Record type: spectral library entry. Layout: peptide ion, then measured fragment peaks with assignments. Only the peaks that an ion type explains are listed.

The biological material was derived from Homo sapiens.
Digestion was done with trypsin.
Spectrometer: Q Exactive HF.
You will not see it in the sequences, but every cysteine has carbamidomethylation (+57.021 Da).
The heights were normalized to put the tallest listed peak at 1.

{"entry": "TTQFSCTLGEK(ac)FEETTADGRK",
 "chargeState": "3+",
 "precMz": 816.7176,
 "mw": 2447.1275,
 "ions": [[175.107,0.21,"a2"],[185.092,0.50,"b2-H2O"],[230.112,0.14,"int(TQ)"],[313.149,0.43,"b3-H2O"],[331.160,0.25,"b3"],[357.179,0.19,"int(GEK(ac))"],[360.236,1.00,"y3"],[475.266,0.15,"y4"],[546.302,0.26,"y5"],[647.347,0.23,"y6"],[748.391,0.41,"y7"],[755.362,0.35,"y13^2"],[811.905,0.32,"y14^2"],[862.424,0.26,"y15^2"],[877.432,0.26,"y8"],[942.440,0.22,"y16^2"],[985.955,0.23,"y17^2"],[1006.476,0.56,"y9"],[1059.489,0.24,"y18^2"],[1059.989,0.36,"y18^2 13C"],[1153.556,0.56,"y10"],[1323.641,0.26,"y11"],[1509.724,0.47,"y13"]]}
Estimated probability: 99%

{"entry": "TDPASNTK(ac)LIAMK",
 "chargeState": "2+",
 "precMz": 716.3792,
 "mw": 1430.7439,
 "ions": [[126.091,0.31,"imm. K(ac)-NH3"],[129.102,0.40,"y1-H2O"],[130.087,0.39,"y1-NH3"],[141.102,0.80,"int(PA-CO)"],[147.113,0.81,"y1"],[169.097,1.00,"int(PA)"],[217.083,0.36,"b2"],[278.152,0.65,"y2"],[349.190,0.83,"y3"],[462.280,0.54,"y4"],[575.359,0.32,"y5"],[608.340,0.90,"y11^2"],[745.457,0.43,"y6"],[1047.583,0.96,"y9"],[1118.611,0.31,"y10"]]}
Estimated probability: 99%